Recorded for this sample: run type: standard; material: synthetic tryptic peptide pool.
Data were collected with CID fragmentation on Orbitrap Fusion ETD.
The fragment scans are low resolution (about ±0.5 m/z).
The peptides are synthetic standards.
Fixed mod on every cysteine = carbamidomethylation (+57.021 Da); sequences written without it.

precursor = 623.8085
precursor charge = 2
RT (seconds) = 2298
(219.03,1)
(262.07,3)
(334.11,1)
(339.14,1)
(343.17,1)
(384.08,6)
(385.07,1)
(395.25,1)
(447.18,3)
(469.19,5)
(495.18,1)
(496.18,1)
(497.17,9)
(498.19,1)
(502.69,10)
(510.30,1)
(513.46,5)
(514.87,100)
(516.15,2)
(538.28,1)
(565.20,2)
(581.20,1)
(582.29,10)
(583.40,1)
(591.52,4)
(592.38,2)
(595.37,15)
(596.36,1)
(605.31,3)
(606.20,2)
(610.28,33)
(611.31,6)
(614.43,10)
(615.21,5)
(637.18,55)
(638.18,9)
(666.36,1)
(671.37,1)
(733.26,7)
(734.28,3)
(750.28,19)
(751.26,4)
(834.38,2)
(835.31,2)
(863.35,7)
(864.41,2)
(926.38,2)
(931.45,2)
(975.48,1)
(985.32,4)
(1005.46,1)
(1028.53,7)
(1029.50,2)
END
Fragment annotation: [(262.07, "y2 +SR"), (637.18, "y5 +PYD"), (750.28, "y6 +L"), (863.35, "y7 +L"), (384.08, "b3 +YGY"), (497.17, "b4 +L"), (610.28, "b5 +L"), (985.32, "b8 +PYD"), (733.26, "y6-NH3"), (469.19, "a4"), (582.29, "a5"), (614.43, "precursor-H2O 2+"), (385.07, "b3 iso1"), (498.19, "b4 iso1"), (611.31, "b5 iso1"), (638.18, "y5 iso1"), (734.28, "y6-NH3 iso1"), (751.26, "y6 iso1"), (864.41, "y7 iso1")]
Likeliest peptide: YGYLLPYDSR (almost certain, 99%)
Modified residues: none
Intensity explained: 51%
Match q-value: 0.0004
Specificity: one end was not made by the enzyme
Stretches of unproven order: Y1-Y3, P6-D8, S9-R10